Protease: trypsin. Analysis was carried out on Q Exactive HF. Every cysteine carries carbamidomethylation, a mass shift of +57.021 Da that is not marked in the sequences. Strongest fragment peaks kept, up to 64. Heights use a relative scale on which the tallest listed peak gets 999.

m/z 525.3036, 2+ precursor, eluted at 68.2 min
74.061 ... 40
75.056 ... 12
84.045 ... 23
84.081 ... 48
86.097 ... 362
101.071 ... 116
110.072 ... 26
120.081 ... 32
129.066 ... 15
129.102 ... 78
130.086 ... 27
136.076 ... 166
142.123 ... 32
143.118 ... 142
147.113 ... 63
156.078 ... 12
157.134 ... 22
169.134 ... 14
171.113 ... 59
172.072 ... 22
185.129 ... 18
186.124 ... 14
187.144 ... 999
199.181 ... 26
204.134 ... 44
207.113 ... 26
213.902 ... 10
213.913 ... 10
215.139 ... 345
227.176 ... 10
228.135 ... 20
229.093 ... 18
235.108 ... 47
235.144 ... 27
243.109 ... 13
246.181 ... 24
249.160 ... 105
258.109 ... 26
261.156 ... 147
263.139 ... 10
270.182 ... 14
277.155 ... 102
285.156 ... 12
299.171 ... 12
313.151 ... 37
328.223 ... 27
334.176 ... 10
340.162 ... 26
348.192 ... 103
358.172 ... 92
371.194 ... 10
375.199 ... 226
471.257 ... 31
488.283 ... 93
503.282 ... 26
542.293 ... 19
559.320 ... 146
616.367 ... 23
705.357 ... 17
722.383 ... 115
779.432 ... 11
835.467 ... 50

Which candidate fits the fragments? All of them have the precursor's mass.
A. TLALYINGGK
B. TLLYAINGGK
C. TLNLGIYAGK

Answer B: TLLYAINGGK. Series b and y, matched ions: 7 for A, 10 for B and 4 for C.

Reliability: almost certain, 99%
Annotated peaks: 187.144 a2, 86.097 Imm-L/I, 215.139 b2, 375.199 y4, 136.076 Imm-Y, 261.156 y3, 559.320 y6, 722.383 y7, 249.160 internal-LY-CO, 348.192 internal-LYA, 277.155 internal-LY, 488.283 y5, 358.172 y4-NH3, 129.102 y1-H2O, 147.113 y1, 835.467 y8, 84.081 Imm-K-NH3, 235.108 internal-YA, 204.134 y2, 74.061 a1, 471.257 y5-NH3, 328.223 b3, 130.086 y1-NH3, 199.181 internal-LL-CO, 207.113 internal-YA-CO, 172.072 internal-NG, 157.134 internal-AI-CO, 228.135 internal-IN, 542.293 y6-NH3, 229.093 internal-NGG, 185.129 internal-AI, 705.357 y7-NH3, 186.124 y2-H2O, 285.156 internal-ING, 299.171 internal-AIN, 227.176 internal-LL